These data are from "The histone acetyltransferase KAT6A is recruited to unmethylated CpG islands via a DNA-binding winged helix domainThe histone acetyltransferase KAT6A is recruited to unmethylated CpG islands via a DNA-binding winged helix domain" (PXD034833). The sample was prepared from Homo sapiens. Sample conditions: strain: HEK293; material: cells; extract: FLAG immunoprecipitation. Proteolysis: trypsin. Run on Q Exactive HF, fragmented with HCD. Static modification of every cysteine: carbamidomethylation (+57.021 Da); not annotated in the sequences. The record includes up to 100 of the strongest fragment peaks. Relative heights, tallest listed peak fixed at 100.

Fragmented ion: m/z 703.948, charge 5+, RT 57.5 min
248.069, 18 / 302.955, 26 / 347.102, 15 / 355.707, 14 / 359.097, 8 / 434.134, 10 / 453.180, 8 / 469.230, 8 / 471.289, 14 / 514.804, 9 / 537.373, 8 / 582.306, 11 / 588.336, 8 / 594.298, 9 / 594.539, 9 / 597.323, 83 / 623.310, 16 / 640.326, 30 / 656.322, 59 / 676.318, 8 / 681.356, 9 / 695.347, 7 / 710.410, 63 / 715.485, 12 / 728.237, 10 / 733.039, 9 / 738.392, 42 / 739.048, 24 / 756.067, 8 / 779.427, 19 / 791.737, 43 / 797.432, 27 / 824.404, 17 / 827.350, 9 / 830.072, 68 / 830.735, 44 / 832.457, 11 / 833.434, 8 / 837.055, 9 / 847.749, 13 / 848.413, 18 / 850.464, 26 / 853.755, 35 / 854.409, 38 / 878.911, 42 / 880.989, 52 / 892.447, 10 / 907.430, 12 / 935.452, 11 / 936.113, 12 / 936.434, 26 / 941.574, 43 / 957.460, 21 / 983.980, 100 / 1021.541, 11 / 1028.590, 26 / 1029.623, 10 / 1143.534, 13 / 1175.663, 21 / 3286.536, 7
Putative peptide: KPEELISCADCGNSGHPSCLKFSPELTVRVK - 90%
Theoretical neutral mass: 3514.7007 Da
Intensity explained: 52%
Cleavages seen: 14 of 30
Protein: Histone acetyltransferase KAT6A (KAT6A, Q92794)
Species: Homo sapiens
Measured neutral mass: 3514.704 Da
Stretches of unproven order: K1-L5, G12-N13, S14-H16, S18-K21, P24-E25, L26-K31
Assignments:
ion	m/z
y6	715.485
y8	941.574
y8 2+	471.289
y9	1028.590
y9 2+	514.804
y10	1175.663
y10 2+	588.336
y14 2+	832.457
y15 2+	880.989
y18 2+	1021.541
y18 3+	681.356
y20 3+	738.392
y21 3+	791.737
y22 3+	830.072
y23 3+	853.755
y25 3+	936.113
b5	597.323
b6	710.410
b6 2+	355.707
b7	797.432
b8	957.460
b10	1143.534
b7-H2O	779.427
internal SC	248.069
internal CAD	347.102
internal SCAD	434.134
internal PEEL	469.230